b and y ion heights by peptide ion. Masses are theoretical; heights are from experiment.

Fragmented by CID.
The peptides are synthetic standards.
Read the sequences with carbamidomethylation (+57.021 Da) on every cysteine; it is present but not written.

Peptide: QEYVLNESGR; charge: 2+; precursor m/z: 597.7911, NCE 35
- mz:232.140 int:4 y2
- mz:258.108 int:7 b2
- mz:319.172 int:18 y3
- mz:387.709 int:2 y7²⁺
- mz:421.172 int:8 b3
- mz:448.215 int:20 y4
- mz:469.241 int:9 y8²⁺
- mz:520.240 int:7 b4
- mz:533.762 int:1 y9²⁺
- mz:562.258 int:64 y5
- mz:633.324 int:3 b5
- mz:675.342 int:100 y6
- mz:747.367 int:1 b6
- mz:774.410 int:23 y7
- mz:876.410 int:1 b7
- mz:937.474 int:23 y8

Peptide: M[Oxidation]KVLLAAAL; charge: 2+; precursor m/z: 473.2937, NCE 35
- mz:203.139 int:9 y2
- mz:274.176 int:3 y3
- mz:345.213 int:4 y4
- mz:372.228 int:23 b7²⁺
- mz:375.206 int:3 b3
- mz:407.746 int:100 b8²⁺
- mz:458.297 int:3 y5
- mz:488.290 int:3 b4
- mz:601.374 int:6 b5
- mz:672.411 int:9 b6
- mz:743.448 int:21 b7
- mz:814.486 int:14 b8

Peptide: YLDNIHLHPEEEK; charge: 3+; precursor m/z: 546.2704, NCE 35
- mz:276.155 int:3 y2
- mz:277.155 int:6 b2
- mz:316.150 int:2 y5²⁺
- mz:384.680 int:1 y6²⁺
- mz:392.182 int:2 b3
- mz:441.222 int:2 y7²⁺
- mz:503.759 int:2 b8²⁺
- mz:509.751 int:7 y8²⁺
- mz:534.241 int:2 y4
- mz:566.293 int:2 y9²⁺
- mz:623.315 int:5 y10²⁺
- mz:631.293 int:5 y5
- mz:680.828 int:100 y11²⁺
- mz:737.370 int:18 y12²⁺
- mz:745.849 int:2 b12²⁺
- mz:768.352 int:2 y6